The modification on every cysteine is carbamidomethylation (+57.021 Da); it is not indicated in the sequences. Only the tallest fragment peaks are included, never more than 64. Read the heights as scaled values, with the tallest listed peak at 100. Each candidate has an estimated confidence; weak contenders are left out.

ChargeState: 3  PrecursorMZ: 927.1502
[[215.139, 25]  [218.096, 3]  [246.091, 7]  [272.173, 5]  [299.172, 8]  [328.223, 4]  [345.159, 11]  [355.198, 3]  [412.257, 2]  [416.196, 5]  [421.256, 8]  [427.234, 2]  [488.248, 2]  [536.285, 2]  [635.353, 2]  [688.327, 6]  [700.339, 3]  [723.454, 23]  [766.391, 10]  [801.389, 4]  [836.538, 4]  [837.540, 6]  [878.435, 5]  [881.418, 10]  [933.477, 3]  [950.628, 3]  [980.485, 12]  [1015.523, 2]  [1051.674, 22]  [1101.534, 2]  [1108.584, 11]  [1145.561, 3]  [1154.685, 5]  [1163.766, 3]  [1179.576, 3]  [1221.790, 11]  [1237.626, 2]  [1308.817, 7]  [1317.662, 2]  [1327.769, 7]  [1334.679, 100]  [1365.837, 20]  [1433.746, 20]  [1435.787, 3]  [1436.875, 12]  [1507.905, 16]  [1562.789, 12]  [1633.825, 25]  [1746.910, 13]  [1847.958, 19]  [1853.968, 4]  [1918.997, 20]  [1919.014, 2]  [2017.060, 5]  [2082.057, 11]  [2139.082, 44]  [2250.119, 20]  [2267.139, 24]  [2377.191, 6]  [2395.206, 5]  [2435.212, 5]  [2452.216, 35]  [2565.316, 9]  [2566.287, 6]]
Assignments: 421.256: y3, 536.285: y4, 635.353: y5, 766.391: y6, 881.418: y7, 980.485: y8, 1108.584: y9, 1237.626: y10, 1334.679: y11, 1433.746: y12, 1562.789: y13, 1633.825: y14, 1746.910: y15, 1847.958: y16, 1918.997: y17, 2082.057: y18, 2139.082: y19, 2267.139: y20, 2395.206: y21, 2452.216: y22, 2565.316: y23, 215.139: b2, 328.223: b3, 1317.662: y11-17, 2250.119: y20-17, 2377.191: y21-18, 2435.212: y22-17, 1015.523: b10-18, 299.172: internal LGQ, 355.198: internal PEK, 412.257: internal LLGQ, 700.339: internal PEKVDM
Hits:
1. TLLGQQGYATLAEVPEKVDMVDVFR (confidence 99%)
Mods: none; Elemental formula: C124H199N31O39S; Precursor error: +0.9 ppm; Intensity explained: 68%; Backbone bonds with an ion: 21 of 24; Residues the ladder does not order: T1-L2, V23-R25

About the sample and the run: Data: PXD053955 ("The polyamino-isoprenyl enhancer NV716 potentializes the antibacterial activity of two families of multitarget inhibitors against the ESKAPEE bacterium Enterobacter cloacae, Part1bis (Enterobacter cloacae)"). The sample was sourced from Enterobacter cloacae. Sample conditions: strain: ATCC 23355; material: cell lysate; extract: streptavidin enrichment of click-labelled proteins. Digest: trypsin. The instrument in this experiment was Q Exactive Plus. Charge deconvolution was applied to those fragments whose charge was readable.